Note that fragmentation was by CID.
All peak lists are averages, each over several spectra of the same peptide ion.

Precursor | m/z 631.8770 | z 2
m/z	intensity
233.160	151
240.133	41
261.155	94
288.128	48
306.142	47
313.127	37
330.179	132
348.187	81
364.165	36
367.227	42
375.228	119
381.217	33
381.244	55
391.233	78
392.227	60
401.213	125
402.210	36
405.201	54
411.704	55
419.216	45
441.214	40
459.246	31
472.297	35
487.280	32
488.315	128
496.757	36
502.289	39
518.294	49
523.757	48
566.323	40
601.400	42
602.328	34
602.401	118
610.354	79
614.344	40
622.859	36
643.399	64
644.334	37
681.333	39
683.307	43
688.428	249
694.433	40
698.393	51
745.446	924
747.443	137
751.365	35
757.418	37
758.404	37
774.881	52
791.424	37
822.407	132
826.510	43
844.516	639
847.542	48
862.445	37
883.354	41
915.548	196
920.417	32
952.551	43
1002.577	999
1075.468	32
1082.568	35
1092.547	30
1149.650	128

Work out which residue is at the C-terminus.
R, arginine.

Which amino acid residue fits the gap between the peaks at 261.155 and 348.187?
They sit 87.032 apart, and that matches serine (S) (residue mass 87.032).

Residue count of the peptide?
12 residues in total.

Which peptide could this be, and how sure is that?
IFSAVGSLISIR
How sure: confident
Also possible: none in contention

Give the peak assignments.
233.160 [a2]; 261.155 [b2]; 288.128 [internal-FSA-H2O]; 306.142 [internal-FSA]; 330.179 [b3-H2O]; 348.187 [b3]; 375.228 [y3]; 391.233 [a4]; 401.213 [b4-H2O]; 402.210 [b4-H2O+i]; 405.201 [internal-FSAV]; 419.216 [b4]; 488.315 [y4]; 518.294 [b5]; 566.323 [y11-H2O(2+)]; 601.400 [y5]; 622.859 [precursor-H2O(2+)]; 644.334 [b7-H2O]; 688.428 [y6]; 745.446 [y7]; 757.418 [b8-H2O]; 826.510 [y8-H2O]; 844.516 [y8]; 915.548 [y9]; 1002.577 [y10]; 1149.650 [y11]

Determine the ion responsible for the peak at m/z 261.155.
Assignment for m/z 261.155: b2, i.e. the first 2 residues (IF), charge 1+.

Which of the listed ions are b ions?
b2, b3, b4 and b5.

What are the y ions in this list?
y3, y4, y5, y6, y7, y8, y9, y10 and y11.

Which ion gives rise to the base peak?
m/z 1002.577: y10, the last 10 residues (SAVGSLISIR), charge 1+.